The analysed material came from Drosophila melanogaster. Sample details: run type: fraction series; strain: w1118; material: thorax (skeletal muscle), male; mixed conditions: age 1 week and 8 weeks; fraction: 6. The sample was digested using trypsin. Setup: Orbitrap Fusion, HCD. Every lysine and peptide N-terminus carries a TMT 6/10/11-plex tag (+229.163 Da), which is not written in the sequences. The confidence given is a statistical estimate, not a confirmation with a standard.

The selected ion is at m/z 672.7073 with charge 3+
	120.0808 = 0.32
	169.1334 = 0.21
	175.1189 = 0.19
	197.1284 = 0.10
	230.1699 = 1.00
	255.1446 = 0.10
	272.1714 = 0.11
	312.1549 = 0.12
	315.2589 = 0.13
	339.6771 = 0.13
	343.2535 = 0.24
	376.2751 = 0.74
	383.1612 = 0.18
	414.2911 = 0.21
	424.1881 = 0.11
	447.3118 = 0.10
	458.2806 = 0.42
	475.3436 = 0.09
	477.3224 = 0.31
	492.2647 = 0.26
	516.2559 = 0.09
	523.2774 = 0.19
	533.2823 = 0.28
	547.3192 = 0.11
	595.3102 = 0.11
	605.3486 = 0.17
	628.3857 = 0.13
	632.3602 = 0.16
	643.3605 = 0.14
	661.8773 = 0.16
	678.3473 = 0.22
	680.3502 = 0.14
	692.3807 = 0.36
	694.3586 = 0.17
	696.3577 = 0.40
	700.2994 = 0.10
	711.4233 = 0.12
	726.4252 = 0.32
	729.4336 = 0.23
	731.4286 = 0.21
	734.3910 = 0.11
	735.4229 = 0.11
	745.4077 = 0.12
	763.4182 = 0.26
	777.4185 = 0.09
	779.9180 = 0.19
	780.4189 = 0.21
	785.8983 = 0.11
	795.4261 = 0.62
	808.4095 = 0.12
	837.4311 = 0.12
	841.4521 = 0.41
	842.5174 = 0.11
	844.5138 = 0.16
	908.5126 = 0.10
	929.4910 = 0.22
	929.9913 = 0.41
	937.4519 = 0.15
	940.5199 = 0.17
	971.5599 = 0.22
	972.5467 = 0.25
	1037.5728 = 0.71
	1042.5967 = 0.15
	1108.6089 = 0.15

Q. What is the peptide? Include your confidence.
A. M[Oxidation]AFTVIAPVDLNLNPR
Assignment confidence: 99%

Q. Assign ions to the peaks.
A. imm(F) = 120.08; y1 = 175.12; intact tag = 230.17; y2-NH3 = 255.14; y2 = 272.17; int(PVD) = 312.15; b3 = 595.31; b4-CH4SO = 632.36; b4-H2O = 678.35; b4 = 696.36; y6 = 726.43; b5-CH4SO = 731.43; b5-H2O = 777.42; b5 = 795.43; y7 = 841.45; b6-CH4SO = 844.51; b6 = 908.51; y8 = 940.52; y9 = 1037.57; y10 = 1108.61

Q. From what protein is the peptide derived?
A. LD44267p (Dmel\CG1105, Q9VI53), residues 144 to 159.

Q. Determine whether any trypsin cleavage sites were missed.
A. The peptide contains none.

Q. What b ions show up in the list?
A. b3, b4, b5 and b6.